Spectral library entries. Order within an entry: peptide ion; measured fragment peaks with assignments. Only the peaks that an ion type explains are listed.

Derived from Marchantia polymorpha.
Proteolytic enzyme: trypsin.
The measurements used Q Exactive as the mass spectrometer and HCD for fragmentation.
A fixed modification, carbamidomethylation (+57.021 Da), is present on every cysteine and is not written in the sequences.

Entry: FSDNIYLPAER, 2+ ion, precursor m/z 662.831
120.081	73	imm F
136.076	21	imm Y
175.119	15	y_1
183.151	8	int(LP-CO)
200.141	4	int(NI-CO)
207.113	14	a_2
211.146	9	int(LP)
217.099	7	b_2-H2O
228.135	6	int(NI)
230.079	6	int(DN)
235.108	15	b_2
282.181	19	int(LPA)
317.112	7	int(SDN)
322.141	4	a_3
332.126	8	b_3-H2O
343.162	5	int(DNI)
350.136	6	b_3
374.208	22	int(YLP)
445.245	31	int(YLPA)
447.153	7	b_4-NH3
455.227	5	y_4-NH3
464.179	15	b_4
472.252	52	y_4
560.239	9	b_5-NH3
577.263	10	b_5
585.339	27	y_5
748.400	100	y_6
1073.520	5	y_9-NH3
1090.546	10	y_9
Estimated confidence: 99%

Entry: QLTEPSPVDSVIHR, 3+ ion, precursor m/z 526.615
101.072	9	a_1
102.056	17	imm E
110.072	12	imm H
175.119	37	y_1
214.156	36	a_2
224.141	12	b_2-H2O
225.125	13	b_2-NH3
242.151	14	b_2
312.156	17	int(PVD)
325.190	8	b_3-H2O
326.172	24	b_3-NH3
363.700	12	y_6(2+)
425.263	37	y_3
452.757	8	y_8-H2O(2+)
454.230	25	b_4-H2O
461.760	95	y_8(2+)
472.241	7	b_4
505.278	8	y_9(2+)
524.333	9	y_4
544.796	7	y_10-H2O(2+)
553.802	42	y_10(2+)
609.319	17	y_11-H2O(2+)
611.365	33	y_5
638.315	39	b_6-H2O
656.326	12	b_6
726.393	100	y_6
825.452	14	y_7
922.514	40	y_8
1009.540	8	y_9
Estimated confidence: 99%

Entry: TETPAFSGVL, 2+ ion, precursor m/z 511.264
102.056	5	imm E
120.081	33	imm F
129.103	22	int(GV-CO)
132.102	100	y_1
141.103	5	int(PA-CO)
157.098	7	int(GV)
169.098	21	int(PA)
199.109	8	int(TP)
203.103	25	a_2
231.097	27	b_2
231.170	13	y_2
244.130	14	int(SGV)
270.146	6	int(TPA)
292.131	5	int(FSG)
316.166	18	int(PAF)
332.147	10	b_3
403.199	7	int(PAFS)
417.213	5	int(TPAF)
460.221	13	int(PAFSG)
482.227	7	b_5-H2O
500.236	21	b_5
559.287	8	int(PAFSGV)
629.293	6	b_6-H2O
647.303	9	b_6
773.350	26	b_8-H2O
791.356	22	b_8
Estimated confidence: 99%

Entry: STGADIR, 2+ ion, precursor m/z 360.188
141.067	3	int(TG-H2O)
158.093	4	y_1-NH3
159.078	4	int(TG)
161.093	50	a_2
171.077	9	b_2-H2O
175.120	19	y_1
189.088	24	b_2
228.100	6	b_3-H2O
244.095	3	int(GAD)
271.179	4	y_2-NH3
288.204	100	y_2
316.674	3	y_6(2+)
351.182	2	p-H2O(2+)
403.233	10	y_3
414.164	2	b_5-H2O
474.267	9	y_4
514.262	2	y_5-NH3
531.292	75	y_5
545.258	2	b_6
632.337	5	y_6
Estimated confidence: 99%

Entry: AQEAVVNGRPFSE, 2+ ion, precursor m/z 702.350
101.071	4	imm Q
102.056	2	imm E
148.061	3	y_1
171.113	4	int(AV)
172.108	6	a_2
183.077	43	b_2-NH3
200.103	100	b_2
201.088	11	int(EA)
217.134	6	int(PF-CO)
235.092	7	y_2
240.099	2	int(QE-H2O)
245.129	7	int(PF)
258.109	7	int(QE)
282.145	5	int(EAV-H2O)
300.155	14	int(EAV)
301.155	2	a_3
311.135	3	b_3-H2O
312.119	16	b_3-NH3
328.172	3	int(NGR)
329.146	43	b_3
332.160	3	int(PFS)
382.169	3	b_4-H2O
383.156	11	b_4-NH3
400.183	34	b_4
427.242	4	int(VNGR)
471.256	7	a_5
479.214	16	y_4
481.240	3	b_5-H2O
482.220	3	b_5-NH3
499.251	16	b_5
598.320	3	b_6
635.320	3	y_5
657.825	4	y_12-H2O(2+)
692.337	27	y_6
789.356	4	y_7-NH3
806.380	60	y_7
888.424	4	y_8-NH3
905.448	98	y_8
925.488	10	b_9
1004.517	40	y_9
1075.554	34	y_10
1186.588	3	y_11-H2O
1187.579	4	y_11-NH3
1204.598	38	y_11
Estimated confidence: 99%

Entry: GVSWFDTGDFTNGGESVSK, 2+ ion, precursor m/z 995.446
120.081	31	imm F
129.102	41	a_2
147.113	17	y_1
157.097	22	b_2
159.092	100	imm W
187.109	7	int(VS)
234.145	43	y_2
244.130	25	b_3
246.124	50	int(SW-CO)
256.109	12	int(SW-H2O)
274.120	58	int(SW)
333.214	9	y_3
402.213	17	a_4
412.197	22	b_4-H2O
420.247	28	y_4
430.208	8	b_4
536.213	10	int(SWFD)
549.291	8	y_5
606.312	8	y_6
663.330	23	y_7
777.371	24	y_8
793.349	10	b_7
878.421	31	y_9
1025.482	24	y_10
1140.507	10	y_11
1197.543	37	y_12
1298.604	27	y_13
1413.594	25	y_14
1414.590	25	y_14 M+1
1560.664	16	y_15
Estimated confidence: 99%